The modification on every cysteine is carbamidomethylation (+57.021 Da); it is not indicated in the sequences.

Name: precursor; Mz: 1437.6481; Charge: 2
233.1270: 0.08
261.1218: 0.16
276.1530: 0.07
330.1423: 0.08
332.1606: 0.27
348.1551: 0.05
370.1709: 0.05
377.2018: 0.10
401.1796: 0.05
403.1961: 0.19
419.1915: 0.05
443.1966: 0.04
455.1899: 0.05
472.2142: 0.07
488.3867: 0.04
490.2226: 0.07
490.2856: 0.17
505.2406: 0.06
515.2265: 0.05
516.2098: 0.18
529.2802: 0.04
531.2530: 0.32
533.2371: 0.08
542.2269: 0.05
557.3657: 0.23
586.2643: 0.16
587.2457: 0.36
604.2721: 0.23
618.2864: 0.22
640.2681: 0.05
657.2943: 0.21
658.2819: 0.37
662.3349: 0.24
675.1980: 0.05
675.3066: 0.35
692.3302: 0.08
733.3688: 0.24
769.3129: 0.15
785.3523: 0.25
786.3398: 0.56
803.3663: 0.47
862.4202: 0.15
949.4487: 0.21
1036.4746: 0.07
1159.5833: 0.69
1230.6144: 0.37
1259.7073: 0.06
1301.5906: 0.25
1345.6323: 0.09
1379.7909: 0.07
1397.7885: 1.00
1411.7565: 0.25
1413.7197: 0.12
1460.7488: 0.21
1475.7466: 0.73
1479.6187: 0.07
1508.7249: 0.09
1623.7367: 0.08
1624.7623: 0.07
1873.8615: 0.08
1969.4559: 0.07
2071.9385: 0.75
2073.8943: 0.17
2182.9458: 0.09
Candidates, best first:
- ANSPYAAQPTSYDYDAPLSEAGDLTEK, confident, 99%
Mods: none
Precursor error: -2.2 ppm
Share of listed intensity explained: 67%
Cleavages seen: 19 of 26
Protein's organism: Homo sapiens
Observed mass: 2873.282 Da
Fragment annotation: [(233.1270, "internal PY-CO"), (261.1218, "internal PY"), (276.1530, "y2"), (330.1423, "internal SPY-H2O"), (332.1606, "internal PYA"), (348.1551, "internal SPY"), (370.1709, "b4"), (377.2018, "y3"), (403.1961, "internal PYAA"), (419.1915, "internal SPYA"), (490.2856, "y4"), (505.2406, "a5"), (515.2265, "b5-H2O"), (516.2098, "b5-NH3"), (531.2530, "internal PYAAQ"), (533.2371, "b5"), (586.2643, "b6-H2O"), (587.2457, "b6-NH3"), (604.2721, "b6"), (657.2943, "b7-H2O"), (658.2819, "b7-NH3"), (662.3349, "y6"), (675.3066, "b7"), (733.3688, "y7"), (785.3523, "b8-H2O"), (786.3398, "b8-NH3"), (803.3663, "b8"), (862.4202, "y8"), (949.4487, "y9"), (1036.4746, "y19++"), (1159.5833, "y11"), (1230.6144, "y12"), (1301.5906, "y24++"), (1345.6323, "y13"), (1508.7249, "y14"), (1623.7367, "y15"), (1873.8615, "y17"), (2071.9385, "y19"), (2182.9458, "y20-NH3")]

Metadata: The sample is from Homo sapiens. Fragmentation | HCD.